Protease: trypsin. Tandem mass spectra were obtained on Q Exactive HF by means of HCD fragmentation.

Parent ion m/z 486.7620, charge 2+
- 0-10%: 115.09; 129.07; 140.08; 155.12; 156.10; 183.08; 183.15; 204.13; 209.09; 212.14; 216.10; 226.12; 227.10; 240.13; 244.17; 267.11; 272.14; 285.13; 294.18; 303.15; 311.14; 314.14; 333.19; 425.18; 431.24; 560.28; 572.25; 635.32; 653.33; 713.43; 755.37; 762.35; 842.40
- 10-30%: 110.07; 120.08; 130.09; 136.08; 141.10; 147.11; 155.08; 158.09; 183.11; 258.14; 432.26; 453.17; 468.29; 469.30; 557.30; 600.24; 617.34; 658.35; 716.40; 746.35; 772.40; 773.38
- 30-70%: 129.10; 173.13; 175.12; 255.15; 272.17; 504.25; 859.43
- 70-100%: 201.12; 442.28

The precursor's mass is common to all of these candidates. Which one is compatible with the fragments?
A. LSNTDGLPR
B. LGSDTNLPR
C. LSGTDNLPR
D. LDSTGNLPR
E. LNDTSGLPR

A; LSNTDGLPR. Matched b and y ions stand at 8 for A, 4 for B, 6 for C, 3 for D and 4 for E.

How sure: 0.99
Annotated peaks: 158.09 y(1)-17, 173.13 a(2), 175.12 y(1), 183.11 b(2)-18, 201.12 b(2), 216.10 internal-NT, 255.15 y(2)-17, 272.17 y(2), 442.28 y(4), 557.30 y(5), 658.35 y(6), 755.37 y(7)-17, 772.40 y(7), 842.40 y(8)-17, 859.43 y(8)